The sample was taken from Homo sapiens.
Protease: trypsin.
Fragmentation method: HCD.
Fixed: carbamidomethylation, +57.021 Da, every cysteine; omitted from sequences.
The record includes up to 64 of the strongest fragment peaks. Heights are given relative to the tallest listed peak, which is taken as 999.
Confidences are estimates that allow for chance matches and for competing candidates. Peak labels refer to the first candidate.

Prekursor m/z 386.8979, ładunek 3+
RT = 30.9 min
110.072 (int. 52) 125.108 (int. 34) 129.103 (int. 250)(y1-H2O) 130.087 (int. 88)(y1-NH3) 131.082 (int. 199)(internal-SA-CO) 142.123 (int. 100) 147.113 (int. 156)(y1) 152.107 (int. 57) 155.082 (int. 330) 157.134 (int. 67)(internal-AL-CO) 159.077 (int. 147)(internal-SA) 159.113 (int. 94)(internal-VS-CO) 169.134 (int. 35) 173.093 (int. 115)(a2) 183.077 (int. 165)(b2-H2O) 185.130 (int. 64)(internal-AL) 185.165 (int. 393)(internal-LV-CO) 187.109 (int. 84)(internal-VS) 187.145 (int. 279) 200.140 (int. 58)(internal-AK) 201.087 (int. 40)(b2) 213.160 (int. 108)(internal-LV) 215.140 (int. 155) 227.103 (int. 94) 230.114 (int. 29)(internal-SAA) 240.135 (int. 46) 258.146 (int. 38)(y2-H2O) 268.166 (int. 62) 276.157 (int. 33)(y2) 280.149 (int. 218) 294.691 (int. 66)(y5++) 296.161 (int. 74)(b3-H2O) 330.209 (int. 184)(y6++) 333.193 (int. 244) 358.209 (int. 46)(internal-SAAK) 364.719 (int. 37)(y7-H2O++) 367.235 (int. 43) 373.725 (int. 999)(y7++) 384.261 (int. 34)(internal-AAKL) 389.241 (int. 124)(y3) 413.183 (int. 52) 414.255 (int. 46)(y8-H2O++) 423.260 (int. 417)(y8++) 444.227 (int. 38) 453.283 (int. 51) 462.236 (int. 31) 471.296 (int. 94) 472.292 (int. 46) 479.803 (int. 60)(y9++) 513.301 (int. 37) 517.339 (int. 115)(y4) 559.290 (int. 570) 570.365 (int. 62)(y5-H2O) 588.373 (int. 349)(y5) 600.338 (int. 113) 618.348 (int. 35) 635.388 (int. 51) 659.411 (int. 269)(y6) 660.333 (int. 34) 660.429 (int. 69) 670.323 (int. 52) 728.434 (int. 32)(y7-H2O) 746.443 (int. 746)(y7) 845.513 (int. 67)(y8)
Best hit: EALVSAAKLEK
P(correct): 99%
PTMs: none; Chemical formula: C51H91N13O17; Calculated mass: 1157.6656 Da; Precursor error: +5.4 ppm; From protein: Coiled-coil domain-containing protein 91 (CCDC91, Q7Z6B0); Species: Homo sapiens; Precursor neutral mass: 1157.672 Da